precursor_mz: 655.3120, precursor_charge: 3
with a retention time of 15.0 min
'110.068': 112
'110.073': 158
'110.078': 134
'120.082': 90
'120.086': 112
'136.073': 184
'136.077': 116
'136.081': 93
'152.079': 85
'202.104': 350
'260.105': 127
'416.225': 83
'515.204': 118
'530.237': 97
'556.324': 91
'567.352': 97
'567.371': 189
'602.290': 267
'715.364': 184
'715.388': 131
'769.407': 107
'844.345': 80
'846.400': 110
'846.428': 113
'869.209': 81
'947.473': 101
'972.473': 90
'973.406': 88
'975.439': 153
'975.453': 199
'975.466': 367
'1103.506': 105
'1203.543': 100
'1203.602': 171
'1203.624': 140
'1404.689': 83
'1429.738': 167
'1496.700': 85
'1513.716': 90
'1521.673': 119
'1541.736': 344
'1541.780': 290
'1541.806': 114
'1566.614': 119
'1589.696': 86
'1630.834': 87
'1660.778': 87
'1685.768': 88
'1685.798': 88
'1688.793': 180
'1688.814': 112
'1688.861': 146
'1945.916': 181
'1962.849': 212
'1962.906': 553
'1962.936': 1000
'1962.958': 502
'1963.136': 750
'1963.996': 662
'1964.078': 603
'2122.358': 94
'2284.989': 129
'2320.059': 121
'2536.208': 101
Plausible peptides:
  MQRWIMEKTAEHFQE - 99%
Monoisotopic mass: 1962.9080 Da
Share of listed intensity explained: 16%
Taxon: Homo sapiens
Measured neutral mass: 1962.914 Da
Residues whose order the peaks leave open: M1-Q2, R3-W4, T9-E11, Q14-E15
Peaks accounted for:
'110.068': 112 ?
'110.073': 158 H immonium
'110.078': 134 ?
'120.082': 90 F immonium
'120.086': 112 ?
'136.073': 184 ?
'136.077': 116 ?
'136.081': 93 ?
'152.079': 85 ?
'202.104': 350 ?
'260.105': 127 b2
'416.225': 83 ?
'515.204': 118 ?
'530.237': 97 ?
'556.324': 91 ?
'567.352': 97 ?
'567.371': 189 ?
'602.290': 267 b4
'715.364': 184 b5
'715.388': 131 ?
'769.407': 107 ?
'844.345': 80 y7-NH3
'846.400': 110 b6
'846.428': 113 ?
'869.209': 81 ?
'947.473': 101 ?
'972.473': 90 y8-NH3
'973.406': 88 ?
'975.439': 153 ?
'975.453': 199 b7
'975.466': 367 ?
'1103.506': 105 b8
'1203.543': 100 ?
'1203.602': 171 ?
'1203.624': 140 ?
'1404.689': 83 b11
'1429.738': 167 ?
'1496.700': 85 ?
'1513.716': 90 ?
'1521.673': 119 ?
'1541.736': 344 b12
'1541.780': 290 ?
'1541.806': 114 ?
'1566.614': 119 ?
'1589.696': 86 ?
'1630.834': 87 ?
'1660.778': 87 ?
'1685.768': 88 ?
'1685.798': 88 ?
'1688.793': 180 ?
'1688.814': 112 b13
'1688.861': 146 ?
'1945.916': 181 ?
'1962.849': 212 ?
'1962.906': 553 ?
'1962.936': 1000 ?
'1962.958': 502 ?
'1963.136': 750 ?
'1963.996': 662 ?
'1964.078': 603 ?
'2122.358': 94 ?
'2284.989': 129 ?
'2320.059': 121 ?
'2536.208': 101 ?

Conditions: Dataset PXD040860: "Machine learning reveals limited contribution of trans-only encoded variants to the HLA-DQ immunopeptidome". organism=Homo sapiens. Sample conditions: run type: fraction series; strain: IHW09031; material: HLA-homozygous B lymphoblastoid cells; medium: RPMI with 15% fetal bovine serum and sodium pyruvate; extract: HLA-DQ-bound peptides (SPVL3 antibody affinity eluate); fraction: RP-HPLC fraction 21. Enzyme field: none; sample not digested. Measured on TripleTOF 5600.